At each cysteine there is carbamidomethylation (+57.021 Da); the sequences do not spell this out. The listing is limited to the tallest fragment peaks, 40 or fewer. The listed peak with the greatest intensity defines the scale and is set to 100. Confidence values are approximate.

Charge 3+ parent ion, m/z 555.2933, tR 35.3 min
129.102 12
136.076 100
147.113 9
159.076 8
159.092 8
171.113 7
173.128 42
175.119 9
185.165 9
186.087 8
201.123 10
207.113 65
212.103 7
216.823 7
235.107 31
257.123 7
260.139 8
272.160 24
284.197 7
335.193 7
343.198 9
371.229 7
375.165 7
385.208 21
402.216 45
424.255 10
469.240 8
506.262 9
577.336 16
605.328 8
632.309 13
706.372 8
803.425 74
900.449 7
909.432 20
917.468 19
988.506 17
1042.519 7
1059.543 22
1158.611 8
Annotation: 147.11 [y_1 +K] | 335.19 [y_3 +TS] | 577.34 [y_4 +K[GG]] | 706.37 [y_5 +E] | 803.43 [y_6 +P] | 402.22 [y_6^2+] | 917.47 [y_7 +N] | 988.51 [y_8 +A] | 1059.54 [y_9 +A] | 1158.61 [y_10 +V] | 235.11 [b_2 +YA] | 506.26 [b_5 +SAL] | 605.33 [b_6 +V] | 129.10 [y_1-H2O] | 900.45 [y_7-NH3] | 1042.52 [y_9-NH3] | 375.17 [b_4-H2O] | 207.11 [a_2] | 159.08 [int AS] | 171.11 [int VA] | 186.09 [int AN] | 212.10 [int NP] | 257.12 [int AAN] | 272.16 [int SAL] | 284.20 [int ALV] | 343.20 [int ASAL] | 371.23 [int SALV] | 469.24 [int PEK[GG]] | 136.08 [imm Y]
Putative IDs:
1. YASALVAANPEK[GG]TSK (0.99)
Chemical formula: C72H118N20O25; Theoretical neutral mass: 1662.8577 Da; Matched intensity: 78%; Cleavages seen: 10 of 14; Order not fixed by the main ion series: Y1-A2, S3-L5, T13-S14

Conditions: The sample material stems from Phaffia rhodozyma. Experimental condition: strain: CBS 6938; material: cells; time: 12 h culture; extract: K-ε-GG ubiquitin remnant peptide enrichment. Digested with trypsin. The instrument was Q Exactive HF-X, and the fragmentation method was HCD.